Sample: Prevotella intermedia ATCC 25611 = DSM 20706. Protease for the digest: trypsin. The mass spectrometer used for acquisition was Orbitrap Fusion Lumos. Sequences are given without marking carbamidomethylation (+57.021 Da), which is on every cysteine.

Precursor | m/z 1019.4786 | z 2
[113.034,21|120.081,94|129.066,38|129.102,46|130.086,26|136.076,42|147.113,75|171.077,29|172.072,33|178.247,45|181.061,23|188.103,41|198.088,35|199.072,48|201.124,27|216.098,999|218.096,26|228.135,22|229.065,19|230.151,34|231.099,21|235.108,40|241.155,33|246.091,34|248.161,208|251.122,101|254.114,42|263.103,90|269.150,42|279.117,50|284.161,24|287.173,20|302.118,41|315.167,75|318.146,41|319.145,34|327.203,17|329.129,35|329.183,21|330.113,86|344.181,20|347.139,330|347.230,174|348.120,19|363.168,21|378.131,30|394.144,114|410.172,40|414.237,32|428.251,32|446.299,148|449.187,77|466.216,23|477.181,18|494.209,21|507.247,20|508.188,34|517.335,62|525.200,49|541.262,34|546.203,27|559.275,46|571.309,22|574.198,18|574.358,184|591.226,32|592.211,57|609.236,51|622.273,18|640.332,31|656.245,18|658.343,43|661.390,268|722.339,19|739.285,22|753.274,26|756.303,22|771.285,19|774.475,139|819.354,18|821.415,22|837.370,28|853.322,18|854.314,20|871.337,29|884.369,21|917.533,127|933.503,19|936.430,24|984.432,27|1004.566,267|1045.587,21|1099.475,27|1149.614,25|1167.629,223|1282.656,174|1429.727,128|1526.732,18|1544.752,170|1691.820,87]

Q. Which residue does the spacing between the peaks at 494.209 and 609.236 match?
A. Gap: 115.027 | Match: aspartate (D) | Residue mass: 115.027

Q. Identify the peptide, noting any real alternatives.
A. TNMFDFDYSE[Methyl]LSGAVVTK (fairly high)

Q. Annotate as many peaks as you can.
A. Imm-F 120.081 | internal GA 129.066 | y1-H2O 129.102 | y1-NH3 130.086 | Imm-Y 136.076 | y1 147.113 | a2 188.103 | b2-H2O 198.088 | b2-NH3 199.072 | internal LS 201.124 | b2 216.098 | internal NM-CO 218.096 | internal GAV 228.135 | y2-H2O 230.151 | internal SE[Methyl] 231.099 | internal FD-CO 235.108 | internal NM 246.091 | y2 248.161 | internal MF-CO 251.122 | internal FD 263.103 | internal MF 279.117 | internal SGAV 315.167 | a3 319.145 | internal GAVV 327.203 | b3-H2O 329.129 | internal LSGA 329.183 | b3-NH3 330.113 | internal SE[Methyl]L 344.181 | b3 347.139 | y3 347.230 | internal DFD 378.131 | internal MFD 394.144 | internal FDF 410.172 | y4 446.299 | a4 466.216 | b4-NH3 477.181 | b4 494.209 | internal YSE[Methyl]L 507.247 | internal NMFD 508.188 | y5 517.335 | internal FDFD 525.200 | y6 574.358 | b5-H2O 591.226 | b5-NH3 592.211 | b5 609.236 | y7 661.390 | b6-NH3 739.285 | b6 756.303 | y8 774.475 | b7-H2O 853.322 | b7 871.337 | y9 917.533 | y10 1004.566 | y11-H2O 1149.614 | y11 1167.629 | y12 1282.656 | y13 1429.727 | y14-H2O 1526.732 | y14 1544.752 | y15 1691.820

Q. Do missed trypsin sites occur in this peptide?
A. None.